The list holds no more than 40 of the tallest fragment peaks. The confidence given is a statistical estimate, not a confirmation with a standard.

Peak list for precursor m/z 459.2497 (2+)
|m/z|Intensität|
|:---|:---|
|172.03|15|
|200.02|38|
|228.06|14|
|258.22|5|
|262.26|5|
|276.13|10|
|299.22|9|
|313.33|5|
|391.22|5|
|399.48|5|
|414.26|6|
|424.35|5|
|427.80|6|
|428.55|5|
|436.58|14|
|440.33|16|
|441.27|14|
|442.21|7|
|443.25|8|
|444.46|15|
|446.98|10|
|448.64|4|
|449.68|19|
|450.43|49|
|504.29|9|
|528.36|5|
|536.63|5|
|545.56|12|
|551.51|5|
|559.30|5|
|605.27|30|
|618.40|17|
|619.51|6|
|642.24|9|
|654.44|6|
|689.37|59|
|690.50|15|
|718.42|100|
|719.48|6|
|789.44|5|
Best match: QALDTLEK, 95%
Mods: none | Formula: C39H68N10O15 | Calculated mass: 916.4866 Da | Share of listed intensity explained: 45% | Bond coverage: 4 of 7 | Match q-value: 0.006 | Protein: Zinc finger B-box domain-containing protein 1 (Zbbx, Q0P5X5) | Protein positions: 613-620 | Taxon: Mus musculus | Order taken from the database: D4-L6, E7-K8
Fragment ions:
y2 276.13
y5 605.27
y6 718.42
y7 789.44
b2 200.02
b6 642.24
a2 172.03
parent-H2O^2 450.43
y6 iso1 719.48

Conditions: Species of origin: Mus musculus. The sample: run type: fraction series; material: bone marrow-derived macrophage conditioned medium; medium: serum-free medium; time: 24 hours culture; extract: SDS-PAGE gel slices, in-gel trypsin digest. The proteins were cleaved with trypsin. Source instrument: LTQ Orbitrap. Expect fragment mass errors of up to 0.5 m/z.